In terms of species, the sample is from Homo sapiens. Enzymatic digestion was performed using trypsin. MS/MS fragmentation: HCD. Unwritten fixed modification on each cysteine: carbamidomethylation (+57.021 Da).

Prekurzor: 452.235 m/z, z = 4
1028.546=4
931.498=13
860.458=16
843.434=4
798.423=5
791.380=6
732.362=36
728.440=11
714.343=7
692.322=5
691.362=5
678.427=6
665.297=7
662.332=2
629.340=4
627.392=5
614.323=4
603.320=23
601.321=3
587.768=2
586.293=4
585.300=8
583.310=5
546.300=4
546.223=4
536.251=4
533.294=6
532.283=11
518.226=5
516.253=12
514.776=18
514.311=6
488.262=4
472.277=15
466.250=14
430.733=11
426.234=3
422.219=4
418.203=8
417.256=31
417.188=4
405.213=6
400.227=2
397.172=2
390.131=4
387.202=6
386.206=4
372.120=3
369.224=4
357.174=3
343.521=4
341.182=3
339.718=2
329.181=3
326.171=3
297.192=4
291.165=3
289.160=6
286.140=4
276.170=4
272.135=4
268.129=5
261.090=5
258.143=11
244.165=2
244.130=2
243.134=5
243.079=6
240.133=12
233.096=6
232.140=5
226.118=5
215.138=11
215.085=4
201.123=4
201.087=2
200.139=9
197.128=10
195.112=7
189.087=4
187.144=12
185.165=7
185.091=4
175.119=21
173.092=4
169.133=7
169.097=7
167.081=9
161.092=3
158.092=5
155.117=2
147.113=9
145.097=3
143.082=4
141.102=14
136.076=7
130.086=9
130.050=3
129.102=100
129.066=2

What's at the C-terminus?
Arginine, written R.

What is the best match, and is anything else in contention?
1) FKEMELPAKEADKNR: 0.99

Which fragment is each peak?
158.09 = y1-NH3 | 175.12 = y1 | 272.14 = y2-NH3 | 276.17 = b2 | 289.16 = y2 | 297.19 = internal PAK | 329.18 = internal AKE | 343.52 = y9+++ | 372.12 = internal EME-H2O | 387.20 = b3-H2O | 390.13 = internal EME | 400.23 = y3-NH3 | 405.21 = b3 | 417.26 = y3 | 422.22 = y7-NH3++ | 426.23 = internal PAKE | 430.73 = y7++ | 466.25 = y8++ | 514.78 = y9++ | 518.23 = internal KEME | 532.28 = y4 | 536.25 = b4 | 586.29 = y5-NH3 | 603.32 = y5 | 665.30 = b5 | 732.36 = y6 | 843.43 = y7-NH3 | 860.46 = y7 | 931.50 = y8 | 1028.55 = y9

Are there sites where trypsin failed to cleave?
Total missed: 3 (after K2, K9 and K13).

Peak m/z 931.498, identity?
The ion y8 gives the peak at m/z 931.498; it corresponds to the last 8 residues (AKEADKNR), charge 1+.